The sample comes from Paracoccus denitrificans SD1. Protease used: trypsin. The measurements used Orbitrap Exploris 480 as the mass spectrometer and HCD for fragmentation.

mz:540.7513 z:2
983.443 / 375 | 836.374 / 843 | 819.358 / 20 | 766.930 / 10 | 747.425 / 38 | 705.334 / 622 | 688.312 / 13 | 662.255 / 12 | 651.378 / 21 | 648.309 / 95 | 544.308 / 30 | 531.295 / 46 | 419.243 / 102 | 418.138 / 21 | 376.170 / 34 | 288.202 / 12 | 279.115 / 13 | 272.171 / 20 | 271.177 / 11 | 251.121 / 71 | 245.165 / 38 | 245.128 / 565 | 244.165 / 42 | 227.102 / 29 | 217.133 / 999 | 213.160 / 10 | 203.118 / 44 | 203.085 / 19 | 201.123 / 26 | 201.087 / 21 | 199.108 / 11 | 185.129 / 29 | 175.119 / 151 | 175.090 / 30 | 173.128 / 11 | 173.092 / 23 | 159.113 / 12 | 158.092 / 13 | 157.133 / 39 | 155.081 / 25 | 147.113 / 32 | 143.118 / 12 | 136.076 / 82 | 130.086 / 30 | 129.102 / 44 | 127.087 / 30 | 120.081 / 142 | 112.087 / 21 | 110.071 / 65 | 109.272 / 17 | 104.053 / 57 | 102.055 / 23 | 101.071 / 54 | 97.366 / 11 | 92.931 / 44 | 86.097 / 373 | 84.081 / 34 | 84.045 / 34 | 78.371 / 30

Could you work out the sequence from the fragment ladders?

The 2+ precursor at m/z 540.7513 corresponds to a neutral mass of 1079.488 Da.

y ions read from the C-terminal end; the starting point is water plus a proton (19.018):
y1 175.119: +156.101 = R
y2 288.202: +113.083 = L/I
y3 419.243: +131.041 = M
y? 648.309: +229.066 = a gap that could be D + N
y? 705.334: +57.025 = G
y? 836.374: +131.040 = M
y? 983.443: +147.069 = F
From the final y ion to the whole peptide (MH+): 97.05 = P

b ladder from the N-terminus, baseline proton = 1.007:
b2 245.128: +244.121 = a gap that could be F + P, or L/I + M
b3 376.170: +131.042 = M
b? 662.255: +286.085 = residues left unassigned
The last b ion falls 400.23 short of MH+ minus water, which corresponds to residues left unassigned

Partial sequence: PFMG<gap 229.066>MLR. Any L could be I.

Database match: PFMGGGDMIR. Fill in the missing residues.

Gap 229.066 -> GGD (229.070)
Calculated mass 1079.489 Da; observed 1079.488 Da.

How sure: 99%
Annotation: 86.097 -> immonium L/I, 104.053 -> immonium M, 112.087 -> immonium R-NH3, 120.081 -> immonium F, 158.092 -> y1-NH3, 175.119 -> y1, 217.133 -> a2, 245.128 -> b2, 251.121 -> int. FM-CO, 271.177 -> y2-NH3, 279.115 -> int. FM, 288.202 -> y2, 376.170 -> b3, 419.243 -> y3, 648.309 -> y6, 662.255 -> b7, 688.312 -> y7-NH3, 705.334 -> y7, 836.374 -> y8, 983.443 -> y9